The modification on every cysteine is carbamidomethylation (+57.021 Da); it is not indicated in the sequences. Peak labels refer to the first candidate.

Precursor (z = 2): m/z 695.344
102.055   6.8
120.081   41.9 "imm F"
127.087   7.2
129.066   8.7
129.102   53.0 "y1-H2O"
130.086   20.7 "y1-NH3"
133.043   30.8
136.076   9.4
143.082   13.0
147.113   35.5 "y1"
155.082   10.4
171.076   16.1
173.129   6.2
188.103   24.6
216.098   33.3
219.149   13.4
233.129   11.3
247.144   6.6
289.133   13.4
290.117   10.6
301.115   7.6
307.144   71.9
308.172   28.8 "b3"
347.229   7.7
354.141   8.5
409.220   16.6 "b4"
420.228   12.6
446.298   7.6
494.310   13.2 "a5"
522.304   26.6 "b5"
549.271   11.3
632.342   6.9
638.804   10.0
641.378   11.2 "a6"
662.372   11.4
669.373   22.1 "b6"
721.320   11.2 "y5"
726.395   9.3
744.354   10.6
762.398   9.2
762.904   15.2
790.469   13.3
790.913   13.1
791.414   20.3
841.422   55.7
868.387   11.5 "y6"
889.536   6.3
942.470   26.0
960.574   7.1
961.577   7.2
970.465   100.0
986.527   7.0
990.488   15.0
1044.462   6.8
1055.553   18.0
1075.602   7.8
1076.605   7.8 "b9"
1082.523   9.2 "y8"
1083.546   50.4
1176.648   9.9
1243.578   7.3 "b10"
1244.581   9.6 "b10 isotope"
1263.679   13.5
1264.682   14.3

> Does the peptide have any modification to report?
Yes. To report: phosphorylation on S10.

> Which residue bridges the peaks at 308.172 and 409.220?
The gap comes to 101.048. The residue that fits is threonine (T), residue mass 101.048.

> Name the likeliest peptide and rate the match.
VHATIFFIFS[+79.9663]K - very strong, 98%

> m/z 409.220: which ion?
m/z 409.220 is due to b4, that is, the first 4 residues (VHAT), charge 1+.

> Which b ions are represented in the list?
b3, b4, b5, b6, b9 and b10.